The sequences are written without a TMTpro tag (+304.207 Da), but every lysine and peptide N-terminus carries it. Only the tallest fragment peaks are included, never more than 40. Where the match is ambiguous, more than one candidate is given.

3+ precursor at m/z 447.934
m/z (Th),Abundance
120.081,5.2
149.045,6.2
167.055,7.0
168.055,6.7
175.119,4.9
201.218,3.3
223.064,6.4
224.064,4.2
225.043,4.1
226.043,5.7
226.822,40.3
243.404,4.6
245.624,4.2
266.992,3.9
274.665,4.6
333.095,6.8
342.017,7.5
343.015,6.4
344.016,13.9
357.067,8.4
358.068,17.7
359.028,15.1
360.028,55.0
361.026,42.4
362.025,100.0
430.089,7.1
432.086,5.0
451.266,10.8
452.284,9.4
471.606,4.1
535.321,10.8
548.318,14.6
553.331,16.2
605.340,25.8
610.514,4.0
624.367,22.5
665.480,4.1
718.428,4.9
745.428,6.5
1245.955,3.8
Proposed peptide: FTALGPYIR
Posterior probability: 99%
Could also be: -
Modifications: only the fixed ones
Chemical formula: C58[13C]7H101N13[15N]2O15
Matched intensity: 24%
Bond coverage: 7 of 8
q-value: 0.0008
Precursor neutral mass: 1340.780 Da
Order not shown by the fragments: Y7-I8
Annotated peaks: 120.08 = imm(F) | 175.12 = y1 | 274.67 = y4++ | 451.27 = y3 | 452.28 = b1 | 535.32 = b2-H2O | 548.32 = y4 | 553.33 = b2 | 605.34 = y5 | 624.37 = b3 | 718.43 = y6

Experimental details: Enzyme: trypsin. The mass spectrometer used for acquisition was Orbitrap Fusion Lumos.